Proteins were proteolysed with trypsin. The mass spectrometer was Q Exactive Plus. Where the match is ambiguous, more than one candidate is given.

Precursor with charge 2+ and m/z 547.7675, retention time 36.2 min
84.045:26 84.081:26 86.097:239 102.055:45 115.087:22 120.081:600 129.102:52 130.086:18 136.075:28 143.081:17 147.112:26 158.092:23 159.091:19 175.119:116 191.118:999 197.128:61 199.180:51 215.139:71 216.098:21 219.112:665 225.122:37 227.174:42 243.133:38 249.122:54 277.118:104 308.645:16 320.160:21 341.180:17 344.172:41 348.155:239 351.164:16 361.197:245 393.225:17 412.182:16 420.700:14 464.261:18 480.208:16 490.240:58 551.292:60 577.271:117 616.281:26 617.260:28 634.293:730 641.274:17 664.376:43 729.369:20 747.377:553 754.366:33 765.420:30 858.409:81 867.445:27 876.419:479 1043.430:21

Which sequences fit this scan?
AFELGSEWR - confident

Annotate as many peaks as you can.
y1 (175.119) | y2 (361.197) | y3 (490.240) | y4 (577.271) | y5 (634.293) | y6 (747.377) | y7 (876.419) | b2 (219.112) | b3 (348.155) | y1-NH3 (158.092) | y2-NH3 (344.172) | y5-H2O (616.281) | y5-H2O++ (308.645) | y6-H2O (729.369) | y7-H2O (858.409) | a2 (191.118) | a3 (320.160) | int(EL-CO) (215.139) | int(EL-H2O) (225.122) | int(EL) (243.133) | int(FE-CO) (249.122) | int(FE) (277.118) | Imm-E-H2O (84.045) | Imm-L/I (86.097) | Imm-E (102.055) | Imm-F (120.081) | Imm-W (159.091)

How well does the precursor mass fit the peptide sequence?
With a calculated m/z of 547.7669, the error comes to +1.1 ppm.

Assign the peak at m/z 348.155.
Ion: b3. m/z: 348.155. Corresponds to the first 3 residues (AFE), charge 1+.

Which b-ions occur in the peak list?
b2 and b3.